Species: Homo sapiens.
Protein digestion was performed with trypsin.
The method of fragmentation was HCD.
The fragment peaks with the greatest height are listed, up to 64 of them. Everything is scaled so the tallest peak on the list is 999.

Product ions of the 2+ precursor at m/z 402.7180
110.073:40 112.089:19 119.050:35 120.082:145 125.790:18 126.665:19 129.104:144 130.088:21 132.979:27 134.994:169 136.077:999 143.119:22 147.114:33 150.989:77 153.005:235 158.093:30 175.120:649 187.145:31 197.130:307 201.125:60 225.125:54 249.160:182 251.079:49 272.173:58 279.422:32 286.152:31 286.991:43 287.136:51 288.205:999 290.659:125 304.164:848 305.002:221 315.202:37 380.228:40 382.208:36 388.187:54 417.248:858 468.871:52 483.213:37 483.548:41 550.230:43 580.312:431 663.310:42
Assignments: 175.120 = y1 +R; 304.164 = y2 +E; 417.248 = y3 +L; 580.312 = y4 +Y; 290.659 = y4 2+; 225.125 = b2 +[-17.0265]-QL; 388.187 = b3 +Y; 158.093 = y1-NH3; 286.152 = y2-H2O; 287.136 = y2-NH3; 197.130 = a2; 112.089 = immonium R-NH3; 136.077 = immonium Y
Putative IDs: {"[-17.0265]-QLYLER": "probable, 90%"}
Molecular formula: C37H57N9O11
Calculated monoisotopic mass: 803.4178 Da
Share of listed intensity explained: 60%
Bond coverage: 4 of 5
Source protein: Actin-related protein 2 (ACTR2, P61160)
Position in protein: 323-328
Species: Homo sapiens
Stretches of unproven order: Q1-L2